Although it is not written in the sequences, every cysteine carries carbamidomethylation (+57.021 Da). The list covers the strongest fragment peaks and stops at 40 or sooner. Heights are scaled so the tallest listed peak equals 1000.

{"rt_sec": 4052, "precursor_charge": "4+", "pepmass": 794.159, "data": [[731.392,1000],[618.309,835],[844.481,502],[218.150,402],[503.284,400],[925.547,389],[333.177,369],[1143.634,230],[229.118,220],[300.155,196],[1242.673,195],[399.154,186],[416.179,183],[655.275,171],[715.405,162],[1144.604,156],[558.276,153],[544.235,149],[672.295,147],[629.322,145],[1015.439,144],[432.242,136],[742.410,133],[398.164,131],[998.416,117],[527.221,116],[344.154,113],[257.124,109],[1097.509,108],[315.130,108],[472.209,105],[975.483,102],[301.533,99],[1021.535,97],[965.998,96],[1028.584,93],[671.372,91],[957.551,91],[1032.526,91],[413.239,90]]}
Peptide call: QDATQQSQQVETMITNKVDALILDAVDAK
How sure: very high, 99%
Mods: none; Explained intensity: 77%; Measured neutral mass: 3172.607 Da; Order not fixed by the main ion series: Q1-A3, S7-Q9, V10-K17, A28-K29
Peak labels:
ion	m/z
y7	731.39
y6	618.31
y8	844.48
y2	218.15
y5	503.28
y3	333.18
y11	1143.63
VE internal	229.12
DAL internal	300.16
y12	1242.67
b4-NH3	399.15
b4	416.18
b6-NH3	655.28
b5	544.24
b6	672.30
b9	1015.44
y4	432.24
b4-H2O	398.16
b9-NH3	998.42
QQS internal	344.15
QQ internal	257.12
b3	315.13
y19-H2O 2+	1021.54
y10	1028.58
y9	957.55
DALI internal	413.24

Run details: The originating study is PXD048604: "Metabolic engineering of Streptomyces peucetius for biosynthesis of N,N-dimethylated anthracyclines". Taxonomy: Streptomyces peucetius subsp. caesius. Protein cleavage by trypsin. For these measurements the instrument was Q Exactive HF and fragmentation was done by HCD.